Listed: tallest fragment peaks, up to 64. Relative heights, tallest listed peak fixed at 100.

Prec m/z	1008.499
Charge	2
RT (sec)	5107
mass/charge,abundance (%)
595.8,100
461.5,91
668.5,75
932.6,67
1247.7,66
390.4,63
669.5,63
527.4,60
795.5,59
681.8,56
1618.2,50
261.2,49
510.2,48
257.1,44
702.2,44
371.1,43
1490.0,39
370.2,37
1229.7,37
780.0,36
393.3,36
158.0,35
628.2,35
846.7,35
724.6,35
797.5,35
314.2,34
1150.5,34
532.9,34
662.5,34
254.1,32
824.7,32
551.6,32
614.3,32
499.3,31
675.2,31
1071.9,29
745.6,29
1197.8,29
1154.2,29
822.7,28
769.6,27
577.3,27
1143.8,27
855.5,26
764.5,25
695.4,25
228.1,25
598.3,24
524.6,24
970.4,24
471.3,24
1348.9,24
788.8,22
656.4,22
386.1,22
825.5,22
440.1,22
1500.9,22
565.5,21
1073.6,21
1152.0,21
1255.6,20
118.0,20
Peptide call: [+43.0058]-NLQQEISDLTEQIAEGGK (0.75) or anything else (0.25)
Fragment ions:
b1 158.0
y3 261.2
y4 390.4
y5 461.5
b4 527.4
b5 656.4
y7 702.2
y14 2+ 745.6
b6 769.6
y9 932.6
y12 1247.7
y14 1490.0

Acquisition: Biological source: Homo sapiens. The sample: material: vastus lateralis muscle; clinical group: healthy, physically active; treatment: daily deuterium oxide (D2O) intake; time: day 8 of D2O intake. Cleavage enzyme: trypsin. Fragment spectra were generated by HCD and measured on Q Exactive HF. MS2 resolution: low (0.5 m/z tolerance).